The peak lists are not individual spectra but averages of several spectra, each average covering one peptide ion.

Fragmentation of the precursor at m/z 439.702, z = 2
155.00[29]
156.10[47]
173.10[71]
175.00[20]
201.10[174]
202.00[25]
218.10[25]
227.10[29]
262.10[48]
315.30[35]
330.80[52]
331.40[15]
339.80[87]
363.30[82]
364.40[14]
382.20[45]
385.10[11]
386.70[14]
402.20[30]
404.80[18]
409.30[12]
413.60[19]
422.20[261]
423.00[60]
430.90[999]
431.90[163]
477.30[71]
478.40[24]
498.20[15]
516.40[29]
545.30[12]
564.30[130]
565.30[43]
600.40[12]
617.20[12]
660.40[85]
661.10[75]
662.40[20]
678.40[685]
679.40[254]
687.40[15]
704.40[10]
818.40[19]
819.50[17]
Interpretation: AENSNTSR (confidence 0.99)
Modifications: none; Theoretical neutral mass: 877.3890 Da; Matched intensity: 74%; Protein's organism: Escherichia coli; Order not shown by the fragments: A1-E2, S7-R8
Peak annotations:
m/z 262.10: y(2)
m/z 363.30: y(3)
m/z 477.30: y(4)
m/z 564.30: y(5)
m/z 678.40: y(6)
m/z 339.80: y(6)++
m/z 201.10: b(2)
m/z 315.30: b(3)
m/z 402.20: b(4)
m/z 516.40: b(5)
m/z 660.40: y(6)-H2O
m/z 330.80: y(6)-H2O++
m/z 173.10: a(2)
m/z 430.90: prec-H2O++
m/z 364.40: y(3) isotope
m/z 478.40: y(4) isotope
m/z 565.30: y(5) isotope
m/z 679.40: y(6) isotope

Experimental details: The analysed material came from Escherichia coli. Ion dissociation was performed by CID. Fragment masses are of low resolution, good to about 0.5 m/z.